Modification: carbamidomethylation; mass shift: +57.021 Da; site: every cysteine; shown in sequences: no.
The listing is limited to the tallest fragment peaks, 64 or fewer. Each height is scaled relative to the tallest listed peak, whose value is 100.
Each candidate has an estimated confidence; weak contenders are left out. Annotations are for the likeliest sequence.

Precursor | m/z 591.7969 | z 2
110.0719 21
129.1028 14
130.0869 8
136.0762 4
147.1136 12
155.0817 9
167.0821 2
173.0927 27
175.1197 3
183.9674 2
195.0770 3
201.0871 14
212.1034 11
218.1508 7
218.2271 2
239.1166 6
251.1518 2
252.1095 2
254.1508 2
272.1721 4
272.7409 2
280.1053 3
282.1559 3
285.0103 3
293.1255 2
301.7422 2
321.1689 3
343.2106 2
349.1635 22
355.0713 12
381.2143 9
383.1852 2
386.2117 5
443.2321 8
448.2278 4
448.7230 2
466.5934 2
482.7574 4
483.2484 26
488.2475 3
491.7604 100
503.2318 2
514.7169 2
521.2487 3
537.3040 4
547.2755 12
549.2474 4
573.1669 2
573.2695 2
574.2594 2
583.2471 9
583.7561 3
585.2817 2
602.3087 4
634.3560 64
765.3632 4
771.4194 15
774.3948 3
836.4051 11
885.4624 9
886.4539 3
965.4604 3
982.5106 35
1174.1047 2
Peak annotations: y(1) (147.1136) | y(2) (218.1508) | y(3) (381.2143) | y(5) (537.3040) | y(6) (634.3560) | y(7) (771.4194) | y(7)++ (386.2117) | y(8) (885.4624) | y(8)++ (443.2321) | y(9) (982.5106) | y(9)++ (491.7604) | b(2) (201.0871) | b(5) (549.2474) | b(9) (965.4604) | y(1)-H2O (129.1028) | y(1)-NH3 (130.0869) | y(9)-NH3++ (483.2484) | y(10)-H2O++ (547.2755) | a(2) (173.0927) | a(5) (521.2487) | int(PG) (155.0817) | int(PN) (212.1034) | int(NH) (252.1095) | int(PGV) (254.1508) | int(PNH) (349.1635) | int(PNHPGV) (602.3087) | imm H (110.0719) | imm Y (136.0762)
Ranking:
- AEPNHPGVYAK (99%)
Modified residues: none | Molecular formula: C53H79N15O16 | Calculated monoisotopic mass: 1181.5829 Da | Precursor error: -3.1 ppm | Matched intensity: 79% | Cleavages seen: 8 of 10 | Protein: Transmembrane protease serine 5 (TMPRSS5, Q9H3S3) | Taxon: Homo sapiens | Neutral mass: 1181.579 Da

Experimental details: Sample organism: Homo sapiens. Method used for fragmentation: HCD.